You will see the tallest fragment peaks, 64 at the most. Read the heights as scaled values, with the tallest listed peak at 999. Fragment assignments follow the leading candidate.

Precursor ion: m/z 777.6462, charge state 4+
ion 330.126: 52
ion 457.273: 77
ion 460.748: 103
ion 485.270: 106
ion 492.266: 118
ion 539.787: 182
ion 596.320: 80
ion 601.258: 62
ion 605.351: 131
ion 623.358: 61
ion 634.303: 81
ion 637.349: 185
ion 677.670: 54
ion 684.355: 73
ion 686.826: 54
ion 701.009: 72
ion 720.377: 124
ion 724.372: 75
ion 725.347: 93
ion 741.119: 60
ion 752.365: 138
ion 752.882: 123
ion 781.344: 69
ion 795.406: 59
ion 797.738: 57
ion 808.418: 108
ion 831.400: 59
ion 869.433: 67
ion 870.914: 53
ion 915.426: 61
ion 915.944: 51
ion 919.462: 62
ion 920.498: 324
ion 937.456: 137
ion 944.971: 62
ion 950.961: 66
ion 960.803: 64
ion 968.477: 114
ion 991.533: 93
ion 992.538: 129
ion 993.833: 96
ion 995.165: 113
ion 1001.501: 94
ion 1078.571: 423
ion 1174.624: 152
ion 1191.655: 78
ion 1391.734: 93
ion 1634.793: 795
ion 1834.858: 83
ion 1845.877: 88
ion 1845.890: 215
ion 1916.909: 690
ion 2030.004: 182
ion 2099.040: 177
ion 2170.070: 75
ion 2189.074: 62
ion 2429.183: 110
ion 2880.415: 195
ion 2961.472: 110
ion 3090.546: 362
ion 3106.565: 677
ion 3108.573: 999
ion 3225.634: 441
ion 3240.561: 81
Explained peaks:
- y4, 492.266
- y5, 605.351
- y6, 720.377
- y8, 920.498
- y8++, 460.748
- y9, 991.533
- y10, 1078.571
- y10++, 539.787
- y11, 1191.655
- y11++, 596.320
- y17, 1834.858
- y28, 2880.415
- y28+++, 960.803
- y29+++, 993.833
- b5, 485.270
- b12, 1174.624
- b13++, 637.349
- b15++, 752.365
- b16, 1634.793
- b18, 1845.877
- b19, 1916.909
- b20, 2030.004
- b29, 2961.472
- b21-H2O, 2099.040
- b22-H2O, 2170.070
Peptide call: KVADALTN[Ammonia-loss]AVAHVDDMPNALSALSDLHAHK (confidence 65%); else none of these (confidence 35%)

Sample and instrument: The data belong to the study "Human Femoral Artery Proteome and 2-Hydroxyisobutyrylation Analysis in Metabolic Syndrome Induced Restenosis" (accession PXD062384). The sample is from Homo sapiens. Tissue ground in liquid nitrogen, lysed in Triton X-100 buffer with protease inhibitors, acetone precipitated, trypsin digested, reduced and alkylated, desalted on Strata X SPE; Khib peptide enrichment for the modification analysis; timsTOF Pro LC-MS/MS. Cleavage enzyme: trypsin. These spectra were measured on timsTOF Pro. These are deconvoluted peaks, so an ion of higher charge, the precursor included, can appear at its 1+ m/z.